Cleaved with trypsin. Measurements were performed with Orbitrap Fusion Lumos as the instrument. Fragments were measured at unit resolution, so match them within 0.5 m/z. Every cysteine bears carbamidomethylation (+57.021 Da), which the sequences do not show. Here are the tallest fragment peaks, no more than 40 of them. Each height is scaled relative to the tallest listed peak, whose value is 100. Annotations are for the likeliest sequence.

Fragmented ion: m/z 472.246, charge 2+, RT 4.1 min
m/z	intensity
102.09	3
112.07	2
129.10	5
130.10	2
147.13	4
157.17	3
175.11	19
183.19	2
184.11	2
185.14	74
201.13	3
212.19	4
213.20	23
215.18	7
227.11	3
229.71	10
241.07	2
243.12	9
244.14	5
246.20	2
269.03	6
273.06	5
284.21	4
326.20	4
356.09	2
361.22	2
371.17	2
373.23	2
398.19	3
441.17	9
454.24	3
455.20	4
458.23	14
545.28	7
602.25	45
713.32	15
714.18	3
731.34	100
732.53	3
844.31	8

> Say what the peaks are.
157.17 [y(1)-H2O], 175.11 [y(1)], 185.14 [a(2)], 213.20 [b(2)], 229.71 [y(4)(2+)], 361.22 [y(3)], 441.17 [y(4)-NH3], 458.23 [y(4)], 545.28 [y(5)], 602.25 [y(6)], 713.32 [y(7)-H2O], 714.18 [y(7)-H2O 13C], 731.34 [y(7)], 732.53 [y(7) 13C], 844.31 [y(8)]

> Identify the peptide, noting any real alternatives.
1) VIEGSPADR (very strong, 99%)

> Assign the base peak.
At m/z 731.34: y(7), corresponding to the last 7 residues (EGSPADR), charge 1+.

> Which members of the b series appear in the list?
b2.